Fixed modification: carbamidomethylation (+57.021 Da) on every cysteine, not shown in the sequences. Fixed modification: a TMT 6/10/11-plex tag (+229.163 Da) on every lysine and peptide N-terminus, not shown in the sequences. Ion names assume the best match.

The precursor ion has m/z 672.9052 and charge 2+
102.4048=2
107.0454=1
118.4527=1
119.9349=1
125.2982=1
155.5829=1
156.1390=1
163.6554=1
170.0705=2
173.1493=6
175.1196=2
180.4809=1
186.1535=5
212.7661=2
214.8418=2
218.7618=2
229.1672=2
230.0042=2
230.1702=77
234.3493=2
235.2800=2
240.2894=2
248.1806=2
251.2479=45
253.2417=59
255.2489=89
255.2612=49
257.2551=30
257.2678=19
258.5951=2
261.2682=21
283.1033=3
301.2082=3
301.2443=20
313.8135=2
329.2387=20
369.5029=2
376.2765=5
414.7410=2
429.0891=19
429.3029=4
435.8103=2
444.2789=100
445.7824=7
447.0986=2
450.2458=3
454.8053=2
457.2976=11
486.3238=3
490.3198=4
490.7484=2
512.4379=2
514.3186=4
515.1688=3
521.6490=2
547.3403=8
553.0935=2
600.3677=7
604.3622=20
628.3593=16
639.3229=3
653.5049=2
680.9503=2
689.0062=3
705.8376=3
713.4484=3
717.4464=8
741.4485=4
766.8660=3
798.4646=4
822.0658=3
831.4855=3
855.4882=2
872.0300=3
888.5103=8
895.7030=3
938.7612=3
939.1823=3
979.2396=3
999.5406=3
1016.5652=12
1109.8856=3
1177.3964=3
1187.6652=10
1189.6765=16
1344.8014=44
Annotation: {"230.1702": "intact tag", "1344.8014": "prec", "301.2443": "a1", "604.3622": "y5", "329.2387": "b1", "628.3593": "b4", "1016.5652": "y9", "457.2976": "b2", "888.5103": "y8", "717.4464": "y6", "547.3403": "y4", "600.3677": "a4", "376.2765": "y1", "741.4485": "b5", "798.4646": "b6", "514.3186": "b3", "429.3029": "a2", "490.3198": "y3", "831.4855": "y7", "999.5406": "y9-17", "713.4484": "a5", "486.3238": "a3", "855.4882": "b7"}
Assignment: VQGNLGGGGK
ID confidence: 99%
Calculated monoisotopic mass: 1343.7927 Da
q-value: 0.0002
Neutral mass: 1343.796 Da
Order not fixed by the main ion series: none

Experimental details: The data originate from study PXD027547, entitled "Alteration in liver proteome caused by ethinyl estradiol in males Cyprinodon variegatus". Source species: Cyprinodon variegatus. Experimental condition: run type: fraction series; material: liver; sex: male; TMT mix: 5 ethinyl estradiol 100 ng/L pools and 5 solvent control (DMSO) pools; time: 7 days exposure. The proteins were cleaved with trypsin. Note that the instrument was LTQ Orbitrap Elite.